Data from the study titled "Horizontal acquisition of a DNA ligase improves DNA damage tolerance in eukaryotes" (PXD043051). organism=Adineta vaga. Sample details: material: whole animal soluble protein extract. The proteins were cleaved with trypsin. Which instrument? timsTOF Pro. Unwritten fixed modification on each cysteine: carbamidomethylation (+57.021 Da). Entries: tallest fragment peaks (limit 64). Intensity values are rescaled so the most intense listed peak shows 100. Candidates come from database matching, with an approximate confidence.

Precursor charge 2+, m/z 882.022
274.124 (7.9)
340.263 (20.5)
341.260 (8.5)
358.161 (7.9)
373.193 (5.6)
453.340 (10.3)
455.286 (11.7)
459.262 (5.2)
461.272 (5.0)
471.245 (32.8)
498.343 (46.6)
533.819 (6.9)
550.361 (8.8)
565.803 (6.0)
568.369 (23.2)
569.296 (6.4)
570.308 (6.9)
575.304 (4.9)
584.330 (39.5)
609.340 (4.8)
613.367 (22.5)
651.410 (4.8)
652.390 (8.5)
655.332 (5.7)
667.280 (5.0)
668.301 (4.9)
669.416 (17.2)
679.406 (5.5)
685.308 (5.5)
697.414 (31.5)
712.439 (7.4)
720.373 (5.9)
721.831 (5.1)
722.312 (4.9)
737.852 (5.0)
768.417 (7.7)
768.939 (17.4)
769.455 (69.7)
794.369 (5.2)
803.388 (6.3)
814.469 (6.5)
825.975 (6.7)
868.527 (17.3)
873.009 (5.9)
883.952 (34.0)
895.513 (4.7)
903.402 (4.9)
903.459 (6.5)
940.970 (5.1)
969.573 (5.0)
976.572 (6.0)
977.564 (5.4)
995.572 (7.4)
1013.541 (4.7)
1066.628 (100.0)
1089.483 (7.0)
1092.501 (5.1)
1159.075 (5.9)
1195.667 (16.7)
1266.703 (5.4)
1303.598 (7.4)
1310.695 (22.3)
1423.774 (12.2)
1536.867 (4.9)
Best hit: LLLLDEPTVGVDPLLR
Estimated probability: 0.90
Next best: LLILDEPTVGVDPLLR (confidence 0.10)
Leucine and isoleucine cannot be told apart here.
Mods: none
Chemical formula: C81H139N19O24
Calculated monoisotopic mass: 1762.0240 Da
Intensity explained: 66%
Cleavages seen: 11 of 15
Measured neutral mass: 1762.029 Da
Residues the ladder does not order: P13-R16
Identified fragments (best match): b3 340.26, internal LDE 358.16, b4 453.34, internal LLLD 455.29, internal LLDE 471.25, y4 498.34, y10^2 533.82, b5-18 550.36, b5 568.37, internal PTVGVD 569.30, y5 613.37, a6 669.42, b6-18 679.41, b6 697.41, y6 712.44, y14^2 768.94, y7 769.46, y8 868.53, precursor-18^2 873.01, b8 895.51, y9 969.57, b9-18 976.57, y10 1066.63, y11 1195.67, y12 1310.70, y13 1423.77, y14 1536.87